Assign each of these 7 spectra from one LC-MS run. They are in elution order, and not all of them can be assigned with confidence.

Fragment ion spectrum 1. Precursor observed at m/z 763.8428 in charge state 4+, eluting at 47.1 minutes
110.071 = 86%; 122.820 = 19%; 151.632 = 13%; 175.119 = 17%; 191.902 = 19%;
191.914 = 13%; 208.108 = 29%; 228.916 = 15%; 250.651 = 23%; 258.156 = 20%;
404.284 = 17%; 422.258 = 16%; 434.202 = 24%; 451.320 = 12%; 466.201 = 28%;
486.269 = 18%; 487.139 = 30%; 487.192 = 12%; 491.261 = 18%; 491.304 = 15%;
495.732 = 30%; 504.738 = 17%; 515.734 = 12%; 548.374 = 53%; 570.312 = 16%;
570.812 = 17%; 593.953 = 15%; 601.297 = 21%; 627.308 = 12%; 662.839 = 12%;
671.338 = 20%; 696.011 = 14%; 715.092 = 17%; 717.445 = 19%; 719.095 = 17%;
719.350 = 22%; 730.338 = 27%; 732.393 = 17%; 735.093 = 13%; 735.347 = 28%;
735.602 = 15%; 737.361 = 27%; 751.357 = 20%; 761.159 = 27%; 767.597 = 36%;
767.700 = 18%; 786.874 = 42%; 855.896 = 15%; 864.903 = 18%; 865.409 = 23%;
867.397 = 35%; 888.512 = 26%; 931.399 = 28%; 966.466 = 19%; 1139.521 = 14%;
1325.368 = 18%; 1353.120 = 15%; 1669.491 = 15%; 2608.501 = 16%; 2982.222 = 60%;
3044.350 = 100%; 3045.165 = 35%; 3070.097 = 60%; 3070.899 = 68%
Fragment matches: {"immonium H": 110.07, "b12^2+": 786.87, "y7-CH4SO": 867.40, "y7^2+": 466.20, "y7": 931.40, "y6-CH4SO": 730.34, "b6": 888.51, "y7-CH4SO^2+": 434.20, "b14-H3PO4^2+ iso1": 865.41, "y5-CH4SO": 601.30, "y2-CH4SO": 258.16, "b10^2+": 671.34, "b11^2+": 751.36, "b4": 717.45, "y8-CH4SO": 966.47, "y4-CH4SO": 486.27, "b14-H3PO4^2+": 864.90, "b1": 404.28, "y1": 175.12, "b8^2+ iso1": 570.81, "b8^2+": 570.31, "y8^2+": 515.73}
Candidate: (tmtpro)-VLAENGHNSDC(cam)ASS(ph)PVVHEDVEM(ox)R (medium) / (tmtpro)-VLAENGHNSDC(cam)AS(ph)SPVVHEDVEM(ox)R (very low)
The doubt is over which residue is modified.
Organism: Mus musculus

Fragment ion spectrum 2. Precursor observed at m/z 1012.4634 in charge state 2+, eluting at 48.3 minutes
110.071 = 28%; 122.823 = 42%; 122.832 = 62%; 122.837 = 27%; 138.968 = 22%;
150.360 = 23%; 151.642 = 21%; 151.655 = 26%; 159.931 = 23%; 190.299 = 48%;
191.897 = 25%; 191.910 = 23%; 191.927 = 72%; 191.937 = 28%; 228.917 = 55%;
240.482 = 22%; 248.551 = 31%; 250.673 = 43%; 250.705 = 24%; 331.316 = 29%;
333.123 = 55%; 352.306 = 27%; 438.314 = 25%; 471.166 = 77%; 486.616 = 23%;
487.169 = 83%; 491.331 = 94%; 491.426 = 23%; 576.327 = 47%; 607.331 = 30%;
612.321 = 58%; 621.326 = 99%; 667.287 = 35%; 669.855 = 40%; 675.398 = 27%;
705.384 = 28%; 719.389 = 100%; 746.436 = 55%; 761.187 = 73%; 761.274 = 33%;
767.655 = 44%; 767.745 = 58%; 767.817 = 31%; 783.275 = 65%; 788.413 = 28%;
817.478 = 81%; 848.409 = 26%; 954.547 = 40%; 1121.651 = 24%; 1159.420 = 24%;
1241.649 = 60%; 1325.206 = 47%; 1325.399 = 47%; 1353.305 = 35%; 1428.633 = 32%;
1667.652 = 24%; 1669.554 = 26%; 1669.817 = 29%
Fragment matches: {"b12^2+": 719.39, "b10^2+": 621.33, "b6": 817.48, "y7": 783.28, "b10": 1241.65, "b10-H2O^2+": 612.32, "b5": 746.44, "y3": 333.12, "b3": 576.33, "b7": 954.55, "b11^2+": 669.86, "immonium H": 110.07, "b4": 675.40}
Candidate: (tmtpro)-EAAVAAHGTEPVSS(ph)PC(cam)G (medium) / (tmtpro)-EAAVAAHGTEPVS(ph)SPC(cam)G (very low)
The doubt is over which residue is modified.
Organism: Mus musculus

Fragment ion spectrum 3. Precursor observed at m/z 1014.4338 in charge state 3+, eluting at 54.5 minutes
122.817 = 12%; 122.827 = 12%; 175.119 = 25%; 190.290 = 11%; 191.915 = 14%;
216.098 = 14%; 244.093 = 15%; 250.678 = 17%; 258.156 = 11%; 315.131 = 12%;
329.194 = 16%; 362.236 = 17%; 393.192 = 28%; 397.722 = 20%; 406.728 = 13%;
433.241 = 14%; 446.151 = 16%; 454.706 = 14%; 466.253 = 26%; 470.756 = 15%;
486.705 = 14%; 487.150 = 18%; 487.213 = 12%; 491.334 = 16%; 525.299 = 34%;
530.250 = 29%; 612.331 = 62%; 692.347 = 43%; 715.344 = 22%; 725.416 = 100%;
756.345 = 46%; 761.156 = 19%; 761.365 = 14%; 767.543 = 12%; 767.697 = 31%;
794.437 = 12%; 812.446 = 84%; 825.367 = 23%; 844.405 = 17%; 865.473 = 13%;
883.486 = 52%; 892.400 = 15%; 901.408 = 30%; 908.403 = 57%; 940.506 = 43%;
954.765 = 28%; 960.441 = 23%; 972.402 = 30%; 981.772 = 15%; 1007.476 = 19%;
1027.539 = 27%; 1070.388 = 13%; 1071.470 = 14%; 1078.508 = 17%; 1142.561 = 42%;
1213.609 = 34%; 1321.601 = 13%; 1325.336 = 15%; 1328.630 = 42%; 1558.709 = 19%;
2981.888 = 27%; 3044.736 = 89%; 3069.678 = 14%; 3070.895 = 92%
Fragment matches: {"b4": 725.42, "b5": 812.45, "b3": 612.33, "b6": 883.49, "y6": 756.35, "b7": 940.51, "y6-CH4SO": 692.35, "b9": 1142.56, "b11": 1328.63, "b10": 1213.61, "b2": 525.30, "y8-H3PO4": 972.40, "y4": 530.25, "y3": 393.19, "b8": 1027.54, "y4-CH4SO": 466.25, "y1": 175.12, "y7-H3PO4": 825.37, "b13": 1558.71, "b1": 362.24, "y3-CH4SO": 329.19, "int. EN": 244.09, "precursor-H3PO4^3+": 981.77, "int. SAG": 216.10, "y9-H3PO4": 1071.47, "y8-H3PO4^2+": 486.71, "y8": 1070.39, "b6-H2O": 865.47, "int. NEA": 315.13, "b5-H2O": 794.44, "y2-CH4SO": 258.16}
Candidate: (tmtpro)-GYSISAGSDADTENEAVM(ox)S(ph)PEHAM(ox)R (high)
Organism: Mus musculus

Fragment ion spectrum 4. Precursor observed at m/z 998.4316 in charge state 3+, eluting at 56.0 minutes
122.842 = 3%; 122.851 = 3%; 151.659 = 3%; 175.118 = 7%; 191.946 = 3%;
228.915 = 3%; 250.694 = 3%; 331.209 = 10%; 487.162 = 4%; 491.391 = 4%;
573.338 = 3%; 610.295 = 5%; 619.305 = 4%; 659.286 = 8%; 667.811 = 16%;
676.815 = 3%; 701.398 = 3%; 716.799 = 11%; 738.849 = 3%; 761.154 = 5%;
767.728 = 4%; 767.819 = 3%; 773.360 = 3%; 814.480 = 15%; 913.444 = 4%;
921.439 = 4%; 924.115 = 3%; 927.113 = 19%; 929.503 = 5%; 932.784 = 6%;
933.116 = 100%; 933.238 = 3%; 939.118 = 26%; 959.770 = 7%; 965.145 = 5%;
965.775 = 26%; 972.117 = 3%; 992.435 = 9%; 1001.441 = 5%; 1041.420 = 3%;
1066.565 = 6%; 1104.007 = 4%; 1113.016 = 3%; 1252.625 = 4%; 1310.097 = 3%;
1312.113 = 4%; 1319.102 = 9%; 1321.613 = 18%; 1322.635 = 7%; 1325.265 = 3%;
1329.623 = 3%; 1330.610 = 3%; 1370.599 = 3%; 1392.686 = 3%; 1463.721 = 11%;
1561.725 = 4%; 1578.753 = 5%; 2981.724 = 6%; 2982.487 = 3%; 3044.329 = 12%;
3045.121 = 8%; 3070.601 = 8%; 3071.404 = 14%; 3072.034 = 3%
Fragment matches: {"precursor-H3PO4^3+": 965.78, "b10-H3PO4^2+": 667.81, "y7": 814.48, "y14-H3PO4": 1463.72, "b10^2+": 716.80, "y3": 331.21, "precursor-H2O^3+": 992.44, "b9^2+": 659.29, "y1": 175.12, "y9": 1066.57, "y8": 929.50, "y15-H3PO4": 1578.75, "b9-H3PO4^2+": 610.30, "y11": 1252.63, "y14": 1561.73, "b12-H3PO4^2+": 738.85, "y5": 573.34, "b17-H3PO4^2+": 1041.42, "y6": 701.40, "y13-H3PO4": 1392.69}
Candidate: (tmtpro)-T(ph)GESARSEDDAAS(ph)GEHDIQIEGVR (low) / (tmtpro)-TGESARS(ph)EDDAAS(ph)GEHDIQIEGVR (very low) / (tmtpro)-TGES(ph)ARSEDDAAS(ph)GEHDIQIEGVR (very low)
The doubt is over which residue is modified.
Organism: Mus musculus

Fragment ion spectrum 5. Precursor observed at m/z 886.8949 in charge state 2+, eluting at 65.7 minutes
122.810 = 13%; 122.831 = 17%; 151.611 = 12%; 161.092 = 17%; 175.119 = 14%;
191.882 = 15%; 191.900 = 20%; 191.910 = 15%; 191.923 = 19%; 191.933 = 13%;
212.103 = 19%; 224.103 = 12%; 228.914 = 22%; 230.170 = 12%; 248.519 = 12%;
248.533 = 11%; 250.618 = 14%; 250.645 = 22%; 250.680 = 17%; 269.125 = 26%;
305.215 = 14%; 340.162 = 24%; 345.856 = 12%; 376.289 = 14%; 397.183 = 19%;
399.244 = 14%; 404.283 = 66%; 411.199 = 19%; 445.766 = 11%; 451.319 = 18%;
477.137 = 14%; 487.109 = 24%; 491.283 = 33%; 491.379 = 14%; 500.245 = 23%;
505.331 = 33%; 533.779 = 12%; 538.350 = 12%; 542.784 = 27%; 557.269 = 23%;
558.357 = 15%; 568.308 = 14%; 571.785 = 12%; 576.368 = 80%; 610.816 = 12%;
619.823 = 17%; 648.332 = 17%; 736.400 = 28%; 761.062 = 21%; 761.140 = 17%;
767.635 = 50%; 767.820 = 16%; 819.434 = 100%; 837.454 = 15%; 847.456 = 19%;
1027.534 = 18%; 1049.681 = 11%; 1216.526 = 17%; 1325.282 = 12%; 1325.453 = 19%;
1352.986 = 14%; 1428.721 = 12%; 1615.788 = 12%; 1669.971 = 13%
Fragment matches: {"b5-H2O": 819.43, "b3": 576.37, "b1": 404.28, "b2": 505.33, "b4": 736.40, "int. GPGG": 269.13, "int. PGGGA": 340.16, "y8": 557.27, "y7": 500.25, "int. PGGGAA": 411.20, "int. GPG": 212.10, "b8": 1216.53, "y2": 161.09, "b5": 837.45, "b3-H2O": 558.36, "a1": 376.29, "whole tag": 305.22}
Candidate: (tmtpro)-VTAC(cam)TPS(ph)DGPGGGAAA (medium) / (tmtpro)-VTAC(cam)T(ph)PSDGPGGGAAA (very low)
The doubt is over which residue is modified.
Organism: Mus musculus

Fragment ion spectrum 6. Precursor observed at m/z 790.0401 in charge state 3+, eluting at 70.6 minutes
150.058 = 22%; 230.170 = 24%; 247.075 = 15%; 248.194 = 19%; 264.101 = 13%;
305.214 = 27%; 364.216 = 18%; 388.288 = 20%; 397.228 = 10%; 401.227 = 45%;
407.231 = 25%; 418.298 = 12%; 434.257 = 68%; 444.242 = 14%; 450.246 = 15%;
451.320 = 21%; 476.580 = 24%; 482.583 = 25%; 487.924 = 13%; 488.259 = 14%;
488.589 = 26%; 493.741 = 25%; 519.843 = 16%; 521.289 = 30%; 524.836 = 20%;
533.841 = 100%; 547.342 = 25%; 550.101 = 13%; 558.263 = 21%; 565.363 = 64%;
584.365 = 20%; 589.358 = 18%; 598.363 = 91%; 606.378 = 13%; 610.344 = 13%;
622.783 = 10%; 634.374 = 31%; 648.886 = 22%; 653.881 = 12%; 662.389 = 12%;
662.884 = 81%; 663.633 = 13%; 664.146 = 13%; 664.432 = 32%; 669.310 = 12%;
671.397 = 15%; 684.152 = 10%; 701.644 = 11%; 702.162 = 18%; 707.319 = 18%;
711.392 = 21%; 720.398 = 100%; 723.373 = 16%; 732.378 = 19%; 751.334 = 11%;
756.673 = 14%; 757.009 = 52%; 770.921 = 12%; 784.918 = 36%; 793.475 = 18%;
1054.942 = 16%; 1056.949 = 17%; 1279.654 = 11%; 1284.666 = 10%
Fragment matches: {"y2": 565.36, "y3": 664.43, "whole tag": 305.21, "b2": 547.34, "y1": 451.32, "y4": 793.48, "b1": 418.30}
Candidate: (tmtpro)-LETS(ph)DGDEEGSAEVNK(tmtpro) (low) / (tmtpro)-LET(ph)SDGDEEGSAEVNK(tmtpro) (very low) / (tmtpro)-LETSDGDEEGS(ph)AEVNK(tmtpro) (very low)
The doubt is over which residue is modified.
Organism: Mus musculus

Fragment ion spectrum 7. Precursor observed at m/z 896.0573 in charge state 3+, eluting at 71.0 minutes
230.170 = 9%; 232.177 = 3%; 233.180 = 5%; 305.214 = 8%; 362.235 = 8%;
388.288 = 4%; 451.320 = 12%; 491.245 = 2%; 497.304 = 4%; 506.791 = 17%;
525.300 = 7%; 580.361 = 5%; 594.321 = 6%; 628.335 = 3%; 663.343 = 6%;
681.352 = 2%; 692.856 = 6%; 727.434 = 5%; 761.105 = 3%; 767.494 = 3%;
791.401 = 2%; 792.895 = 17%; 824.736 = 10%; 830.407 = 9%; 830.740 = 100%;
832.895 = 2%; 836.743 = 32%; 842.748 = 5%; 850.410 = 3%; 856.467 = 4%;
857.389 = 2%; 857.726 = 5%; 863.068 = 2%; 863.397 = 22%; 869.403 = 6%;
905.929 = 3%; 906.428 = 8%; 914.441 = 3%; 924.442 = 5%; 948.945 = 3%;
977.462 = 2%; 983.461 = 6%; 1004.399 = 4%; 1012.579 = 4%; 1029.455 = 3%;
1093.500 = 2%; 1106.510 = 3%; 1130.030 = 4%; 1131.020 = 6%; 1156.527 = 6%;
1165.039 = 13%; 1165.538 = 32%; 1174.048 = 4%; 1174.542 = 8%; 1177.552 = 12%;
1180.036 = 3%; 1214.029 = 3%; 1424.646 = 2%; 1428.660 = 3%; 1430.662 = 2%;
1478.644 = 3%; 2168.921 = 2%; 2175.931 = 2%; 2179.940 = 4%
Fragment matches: {"precursor-H3PO4^3+": 863.40, "y10^2+": 792.90, "y5^2+": 506.79, "y1": 451.32, "whole tag": 305.21, "b1": 362.24, "b2": 525.30, "b3-H3PO4": 594.32, "y8^2+": 692.86, "y2": 580.36, "y3": 727.43, "a2": 497.30, "b6-H3PO4": 1004.40, "y5": 1012.58, "y4": 856.47, "y7^2+": 628.34, "y12^2+": 914.44, "y13-H3PO4^2+": 948.95, "y11^2+": 850.41, "y12-NH3^2+": 905.93}
Candidate: (tmtpro)-GYS(ph)S(ph)QDAEEQDREFEK(tmtpro) (high)
Organism: Mus musculus

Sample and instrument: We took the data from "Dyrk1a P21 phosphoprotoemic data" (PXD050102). In terms of species, the sample is from Mus musculus. The digest was prepared with trypsin. Fragmentation was carried out by HCD, with Orbitrap Fusion as the instrument.